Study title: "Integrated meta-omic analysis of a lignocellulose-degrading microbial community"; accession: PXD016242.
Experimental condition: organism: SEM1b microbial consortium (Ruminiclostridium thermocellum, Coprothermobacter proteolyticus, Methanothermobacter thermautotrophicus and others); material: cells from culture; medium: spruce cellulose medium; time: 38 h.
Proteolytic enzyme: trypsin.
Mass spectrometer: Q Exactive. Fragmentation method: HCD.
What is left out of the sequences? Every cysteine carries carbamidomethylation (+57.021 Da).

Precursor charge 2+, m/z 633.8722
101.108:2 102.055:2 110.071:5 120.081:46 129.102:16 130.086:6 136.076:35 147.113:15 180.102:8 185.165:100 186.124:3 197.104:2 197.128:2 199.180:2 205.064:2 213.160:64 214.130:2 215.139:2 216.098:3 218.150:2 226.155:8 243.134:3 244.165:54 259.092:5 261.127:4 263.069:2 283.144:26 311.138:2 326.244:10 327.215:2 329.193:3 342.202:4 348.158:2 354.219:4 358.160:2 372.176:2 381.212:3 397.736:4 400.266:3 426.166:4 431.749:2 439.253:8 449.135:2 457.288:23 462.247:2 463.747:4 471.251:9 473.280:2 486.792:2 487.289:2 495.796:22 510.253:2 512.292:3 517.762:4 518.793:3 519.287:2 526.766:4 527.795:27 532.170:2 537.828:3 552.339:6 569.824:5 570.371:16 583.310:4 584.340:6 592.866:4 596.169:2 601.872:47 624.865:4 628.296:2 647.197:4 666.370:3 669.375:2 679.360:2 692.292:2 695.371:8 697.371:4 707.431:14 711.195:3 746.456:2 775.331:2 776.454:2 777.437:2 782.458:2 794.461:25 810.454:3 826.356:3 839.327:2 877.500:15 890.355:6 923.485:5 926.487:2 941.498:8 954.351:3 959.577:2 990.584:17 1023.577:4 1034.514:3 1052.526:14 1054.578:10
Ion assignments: a2 at 185.165, b2 at 213.160, y2 at 244.165, precursor-CH4SO 2+ at 601.872, y9 2+ at 527.795, y7 at 794.461, y4 at 457.288, y9-CH4SO 2+ at 495.796, y9-CH4SO at 990.584, y1-H2O at 129.102, y5 at 570.371, y8-CH4SO at 877.500, y1 at 147.113, y6 at 707.431, b3 at 326.244, y9 at 1054.578, y8 2+ at 471.251, y2-H2O at 226.155, y8 at 941.498, y8-CH4SO 2+ at 439.253, y10 2+ at 584.340, y1-NH3 at 130.086, y10-CH4SO 2+ at 552.339, Imm-H at 110.071, y8-H2O at 923.485, y6 2+ at 354.219, y7 2+ at 397.736, precursor-H2O 2+ at 624.865, b6 at 697.371, internal LM[+15.9949] at 261.127, b9 at 1023.577, y9-H2O 2+ at 518.793, b9 2+ at 512.292, y3 at 400.266, b7 at 810.454, internal LM[+15.9949]S at 348.158, Imm-K at 101.108, b9-CH4SO at 959.577, b4 at 473.280, a6 at 669.375, internal GR at 214.130, b7-CH4SO at 746.456, y9-NH3 2+ at 519.287, y7-H2O at 776.454, y7-NH3 at 777.437, b6-H2O at 679.360, internal LGR at 327.215, y8-H2O 2+ at 462.247, a7 at 782.458
Possible sequences:
1. VILM[+15.9949]SHLGRPK (confidence 99%)
Elemental formula: C56H99N17O14S; Monoisotopic mass: 1265.7278 Da; Precursor mass error: +1.6 ppm; Intensity explained: 70%; Bond coverage: 10 of 10; Source protein: Phosphoglycerate kinase (pgk, A0A1H3A1R9); Protein positions: 56-66
Another precursor seems to contribute: FYDM[+15.9949]GM[+15.9949]EDPK [z=2] - b2 at 311.138, b3 at 426.166, y6 at 692.292, y7 at 839.327, y8 at 954.351